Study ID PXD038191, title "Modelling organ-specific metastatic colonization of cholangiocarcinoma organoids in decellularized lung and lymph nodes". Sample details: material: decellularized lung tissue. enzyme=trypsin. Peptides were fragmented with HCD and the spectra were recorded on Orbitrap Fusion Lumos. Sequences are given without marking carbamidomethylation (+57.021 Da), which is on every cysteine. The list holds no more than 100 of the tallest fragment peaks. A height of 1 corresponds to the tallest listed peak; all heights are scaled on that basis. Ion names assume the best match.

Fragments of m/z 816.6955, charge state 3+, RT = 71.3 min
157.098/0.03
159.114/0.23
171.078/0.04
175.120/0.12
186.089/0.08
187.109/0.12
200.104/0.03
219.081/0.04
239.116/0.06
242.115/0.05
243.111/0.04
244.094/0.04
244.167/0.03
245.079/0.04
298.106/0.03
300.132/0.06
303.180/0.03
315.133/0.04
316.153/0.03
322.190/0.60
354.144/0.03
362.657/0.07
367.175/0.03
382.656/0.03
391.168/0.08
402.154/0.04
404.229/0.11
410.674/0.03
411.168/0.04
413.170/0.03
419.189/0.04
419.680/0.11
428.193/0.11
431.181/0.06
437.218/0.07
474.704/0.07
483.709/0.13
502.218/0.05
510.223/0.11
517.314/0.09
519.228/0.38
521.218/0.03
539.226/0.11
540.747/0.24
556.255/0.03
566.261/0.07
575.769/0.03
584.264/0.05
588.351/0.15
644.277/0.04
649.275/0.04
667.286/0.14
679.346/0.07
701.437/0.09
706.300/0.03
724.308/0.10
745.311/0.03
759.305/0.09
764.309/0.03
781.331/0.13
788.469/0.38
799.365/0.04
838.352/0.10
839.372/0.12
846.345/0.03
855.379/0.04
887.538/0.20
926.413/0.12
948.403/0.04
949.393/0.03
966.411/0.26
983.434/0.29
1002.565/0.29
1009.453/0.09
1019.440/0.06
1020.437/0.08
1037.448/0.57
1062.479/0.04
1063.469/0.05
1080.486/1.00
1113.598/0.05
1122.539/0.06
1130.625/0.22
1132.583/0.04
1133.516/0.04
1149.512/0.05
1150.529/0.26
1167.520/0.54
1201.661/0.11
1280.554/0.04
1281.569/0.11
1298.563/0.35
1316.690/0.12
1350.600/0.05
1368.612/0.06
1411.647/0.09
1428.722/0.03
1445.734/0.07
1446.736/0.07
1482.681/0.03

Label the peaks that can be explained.
y_1 +R at 175.12, y_2 +F at 322.19, y_3 +D at 437.22, y_4 +E at 566.26, y_5 +L at 679.35, y_6 +C at 839.37, y_7 +S at 926.41, y_8 +G at 983.43, y_9 +P at 1080.49, y_9²⁺ at 540.75, y_10 +S at 1167.52, y_10²⁺ at 584.26, y_11 +M at 1298.56, y_12 +L at 1411.65, y_13 +A at 1482.68, b_2 +HT at 239.12, b_4 +GA at 367.18, b_6 +GD at 539.23, b_7 +Q at 667.29, b_8 +G at 724.31, b_8²⁺ at 362.66, b_9 +G at 781.33, b_9²⁺ at 391.17, b_10 +G at 838.35, b_10²⁺ at 419.68, b_11 +Q at 966.41, b_11²⁺ at 483.71, b_12 +A at 1037.45, b_12²⁺ at 519.23, b_13 +L at 1150.53, b_13²⁺ at 575.77, b_14 +M at 1281.57, b_15 +S at 1368.61, y_9-H2O at 1062.48, y_9-NH3 at 1063.47, y_10-H2O at 1149.51, y_11-H2O at 1280.55, b_6-H2O at 521.22, b_7-H2O at 649.28, b_8-H2O at 706.30, b_8-NH3²⁺ at 354.14, b_9-NH3 at 764.31, b_9-NH3²⁺ at 382.66, b_10-H2O²⁺ at 410.67, b_10-NH3²⁺ at 411.17, b_11-H2O at 948.40, b_11-NH3 at 949.39, b_11-H2O²⁺ at 474.70, b_12-H2O at 1019.44, b_12-H2O²⁺ at 510.22, b_13-NH3 at 1133.52, b_15-H2O at 1350.60, a_12 at 1009.45, a_13 at 1122.54, internal QG at 186.09, internal QA at 200.10, internal MS at 219.08, internal SPG at 242.12, internal QGG at 243.11, internal DQ at 244.09, internal ED at 245.08, internal QGGG at 300.13, internal PGSCLE at 644.28, b_12-H2O+i at 1020.44

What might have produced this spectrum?
HTGAGDQGGGQALMSPGSCLEDFR, 99%

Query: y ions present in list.
y1, y2, y3, y4, y5, y6, y7, y8, y9, y10, y11, y12 and y13.

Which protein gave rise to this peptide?
Collagen alpha-4(IV) chain (COL4A4, P53420), residues 1604 to 1627.

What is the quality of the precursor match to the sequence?
That is an error of +2.1 ppm, since the calculated m/z is 816.6937.